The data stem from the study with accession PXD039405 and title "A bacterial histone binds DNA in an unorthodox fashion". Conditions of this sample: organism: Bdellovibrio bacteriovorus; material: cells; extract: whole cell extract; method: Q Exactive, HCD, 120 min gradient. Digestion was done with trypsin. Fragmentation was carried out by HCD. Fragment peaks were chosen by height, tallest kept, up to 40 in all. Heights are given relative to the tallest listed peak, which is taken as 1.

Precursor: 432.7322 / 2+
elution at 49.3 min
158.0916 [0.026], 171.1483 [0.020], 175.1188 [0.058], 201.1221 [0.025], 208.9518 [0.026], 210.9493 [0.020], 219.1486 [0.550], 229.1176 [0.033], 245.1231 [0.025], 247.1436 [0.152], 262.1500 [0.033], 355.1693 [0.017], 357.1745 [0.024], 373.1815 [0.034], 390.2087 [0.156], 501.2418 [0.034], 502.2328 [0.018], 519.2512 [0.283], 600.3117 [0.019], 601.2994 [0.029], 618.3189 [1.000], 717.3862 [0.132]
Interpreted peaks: 618.32 (y5), 219.15 (a2), 519.25 (y4), 390.21 (y3), 247.14 (b2), 717.39 (y6), 175.12 (y1), 373.18 (y3-NH3), 501.24 (y4-H2O), 262.15 (y2), 229.12 (internal VE), 158.09 (y1-NH3), 201.12 (internal VE-CO), 245.12 (y2-NH3), 357.17 (internal VEQ), 600.31 (y5-H2O)
Sequence: FVVEQSR - 99%
Modified residues: none
Formula: C38H61N11O12
Theoretical neutral mass: 863.4501 Da
Error: -0.3 ppm
Matched intensity: 95%
Backbone bonds with an ion: 6 of 6
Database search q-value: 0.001
Protein: Uncharacterized protein (B9G79_08115, A0A1Z3NDD5)
Protein positions: 939-945
Stretches of unproven order: none